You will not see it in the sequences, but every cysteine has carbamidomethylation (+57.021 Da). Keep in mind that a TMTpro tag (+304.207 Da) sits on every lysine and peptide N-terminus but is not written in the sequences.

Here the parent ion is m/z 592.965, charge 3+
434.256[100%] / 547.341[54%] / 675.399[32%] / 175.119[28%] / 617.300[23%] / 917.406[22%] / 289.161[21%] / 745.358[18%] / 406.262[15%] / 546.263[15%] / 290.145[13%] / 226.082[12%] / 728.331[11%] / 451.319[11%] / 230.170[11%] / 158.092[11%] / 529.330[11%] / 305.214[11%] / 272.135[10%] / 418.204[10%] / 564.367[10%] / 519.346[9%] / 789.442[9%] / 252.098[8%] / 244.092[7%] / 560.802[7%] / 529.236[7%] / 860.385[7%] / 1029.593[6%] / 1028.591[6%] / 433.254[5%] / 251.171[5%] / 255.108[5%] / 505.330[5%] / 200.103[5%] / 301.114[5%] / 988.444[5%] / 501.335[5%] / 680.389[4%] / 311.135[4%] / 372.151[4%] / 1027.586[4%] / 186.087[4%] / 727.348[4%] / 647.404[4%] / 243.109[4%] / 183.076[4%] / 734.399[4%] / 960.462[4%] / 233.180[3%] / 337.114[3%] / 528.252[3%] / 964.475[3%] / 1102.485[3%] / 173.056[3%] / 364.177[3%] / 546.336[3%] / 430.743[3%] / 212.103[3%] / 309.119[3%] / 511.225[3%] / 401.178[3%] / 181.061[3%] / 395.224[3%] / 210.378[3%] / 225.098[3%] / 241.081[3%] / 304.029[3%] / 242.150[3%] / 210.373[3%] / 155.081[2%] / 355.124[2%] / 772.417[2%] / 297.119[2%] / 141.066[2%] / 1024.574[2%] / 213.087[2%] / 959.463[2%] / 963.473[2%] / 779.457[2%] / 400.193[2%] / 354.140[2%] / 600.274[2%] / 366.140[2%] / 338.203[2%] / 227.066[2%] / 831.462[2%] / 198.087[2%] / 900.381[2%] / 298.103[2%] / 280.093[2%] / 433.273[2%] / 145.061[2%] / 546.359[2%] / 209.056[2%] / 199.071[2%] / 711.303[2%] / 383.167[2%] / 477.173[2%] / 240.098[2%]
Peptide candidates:
* EIQNAGDQAQENR, 0.99
Modifications: only the fixed ones
Formula: C65[13C]7H118N22[15N]2O28
Monoisotopic mass: 1775.8723 Da
Explained intensity: 69%
Bonds covered: 12 of 12
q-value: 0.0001
Source protein: Polymeric immunoglobulin receptor (Pigr, P15083)
Protein positions: 615-627
Species: Rattus norvegicus
Neutral mass: 1775.873 Da
Order taken from the database: none
Identified fragments:
145.061 int. GD-CO
158.092 y1-NH3
173.056 int. GD
175.119 y1
186.087 int. NA
200.103 int. QA
242.150 int. IQ
243.109 int. QN
244.092 int. DQ
272.135 y2-NH3
289.161 y2
301.114 int. GDQ
305.214 intact tag
354.140 int. QEN-H2O
364.177 y6-H2O^2
372.151 int. QEN
400.193 y3-H2O
401.178 y3-NH3
406.262 a1
418.204 y3
434.256 b1
519.346 a2
528.252 y4-H2O
529.236 y4-NH3
529.330 b2-H2O
546.263 y4
547.341 b2
600.274 y5-NH3
617.300 y5
647.404 a3
675.399 b3
727.348 y6-H2O
728.331 y6-NH3
745.358 y6
772.417 b4-NH3
789.442 b4
860.385 y7
900.381 y8-NH3
917.406 y8
988.444 y9
1102.485 y10

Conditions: This one is from Rattus norvegicus. Sample conditions: strain: Wistar (RjHan:WI), male; material: liver; fraction: 2. Peptides were generated by digestion with trypsin. Spectra from Q Exactive HF, fragmentation method HCD.